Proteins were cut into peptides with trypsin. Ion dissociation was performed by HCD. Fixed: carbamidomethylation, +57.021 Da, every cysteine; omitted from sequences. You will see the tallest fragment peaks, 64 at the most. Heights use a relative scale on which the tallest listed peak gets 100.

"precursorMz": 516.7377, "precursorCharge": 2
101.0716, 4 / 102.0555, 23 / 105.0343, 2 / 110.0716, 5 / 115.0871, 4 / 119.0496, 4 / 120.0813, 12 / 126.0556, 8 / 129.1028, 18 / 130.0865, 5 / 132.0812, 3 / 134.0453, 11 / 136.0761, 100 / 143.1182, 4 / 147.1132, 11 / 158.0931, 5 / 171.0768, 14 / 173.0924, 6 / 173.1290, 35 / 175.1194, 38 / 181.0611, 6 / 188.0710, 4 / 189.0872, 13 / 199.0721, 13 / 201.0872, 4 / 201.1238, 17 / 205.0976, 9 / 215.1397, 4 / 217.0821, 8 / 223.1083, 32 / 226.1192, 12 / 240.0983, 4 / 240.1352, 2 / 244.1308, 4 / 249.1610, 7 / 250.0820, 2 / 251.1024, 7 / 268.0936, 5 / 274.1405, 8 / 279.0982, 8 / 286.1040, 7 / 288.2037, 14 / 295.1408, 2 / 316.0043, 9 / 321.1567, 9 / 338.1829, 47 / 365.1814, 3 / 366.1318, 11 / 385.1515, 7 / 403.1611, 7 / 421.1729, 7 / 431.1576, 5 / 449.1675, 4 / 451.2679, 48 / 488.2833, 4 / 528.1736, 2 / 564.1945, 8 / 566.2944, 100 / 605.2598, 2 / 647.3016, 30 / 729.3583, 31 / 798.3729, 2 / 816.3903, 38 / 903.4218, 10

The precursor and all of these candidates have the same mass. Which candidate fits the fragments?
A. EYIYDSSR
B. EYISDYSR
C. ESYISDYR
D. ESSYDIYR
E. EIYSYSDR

Option D: ESSYDIYR.

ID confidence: very strong
Annotation:
a1 102.0555
imm(Y) 136.0761
y1-NH3 158.0931
y1 175.1194
a2 189.0872
b2-H2O 199.0721
b2 217.0821
int. SY-CO 223.1083
int. SY 251.1024
int. YD 279.0982
b3-H2O 286.1040
y2-NH3 321.1567
y2 338.1829
y5++ 365.1814
int. SYD 366.1318
b4-H2O 449.1675
y3 451.2679
b5-H2O 564.1945
y4 566.2944
y5 729.3583
y6-H2O 798.3729
y6 816.3903
y7 903.4218